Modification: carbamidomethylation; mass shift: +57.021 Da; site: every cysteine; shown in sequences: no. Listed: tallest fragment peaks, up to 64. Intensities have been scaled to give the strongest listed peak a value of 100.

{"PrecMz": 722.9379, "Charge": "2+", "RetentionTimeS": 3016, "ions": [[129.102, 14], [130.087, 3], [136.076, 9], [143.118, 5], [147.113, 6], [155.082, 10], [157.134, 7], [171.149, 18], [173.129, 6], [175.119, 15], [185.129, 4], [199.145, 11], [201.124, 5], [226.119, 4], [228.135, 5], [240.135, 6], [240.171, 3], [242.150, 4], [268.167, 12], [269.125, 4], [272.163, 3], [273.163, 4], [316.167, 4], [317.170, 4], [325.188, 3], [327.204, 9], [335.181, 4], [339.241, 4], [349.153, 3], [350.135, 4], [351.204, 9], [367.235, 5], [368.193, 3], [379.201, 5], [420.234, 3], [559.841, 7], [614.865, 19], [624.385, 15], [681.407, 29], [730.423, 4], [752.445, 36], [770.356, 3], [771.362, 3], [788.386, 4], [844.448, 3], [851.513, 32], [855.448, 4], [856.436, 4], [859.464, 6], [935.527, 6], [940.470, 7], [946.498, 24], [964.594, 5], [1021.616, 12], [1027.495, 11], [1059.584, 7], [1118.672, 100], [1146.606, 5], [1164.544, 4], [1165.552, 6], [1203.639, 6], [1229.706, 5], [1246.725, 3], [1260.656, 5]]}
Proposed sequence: VVQPGIVAGPGPVVR [0.99]
Mods: none; Formula: C66H113N19O17; Theoretical neutral mass: 1443.8562 Da; Error: +3.5 ppm; Cleavages seen: 9 of 14; From protein: Alpha-2-HS-glycoprotein (AHSG, A0A6J2CBX7); Position in protein: 339-353; Residues whose order the peaks leave open: P10-V14
Fragment matches:
155.082: int PG
171.149: a2
175.119: y1
199.145: b2
226.119: int QP
228.135: int VQ
268.167: int PGI
325.188: int VQP
327.204: b3
351.204: int PGPV
367.235: int PGIV
559.841: y12^2
624.385: y6
681.407: y7
752.445: y8
851.513: y9
964.594: y10
1021.616: y11
1118.672: y12
1229.706: y13-NH3
1246.725: y13

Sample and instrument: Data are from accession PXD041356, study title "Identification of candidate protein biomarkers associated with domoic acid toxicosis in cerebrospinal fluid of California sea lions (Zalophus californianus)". The sample derives from Zalophus californianus. Conditions of this sample: material: cerebrospinal fluid; setting: stranded animals in rehabilitation, collected post-mortem. The protease here was trypsin. What were the spectra measured on? Orbitrap Fusion Lumos.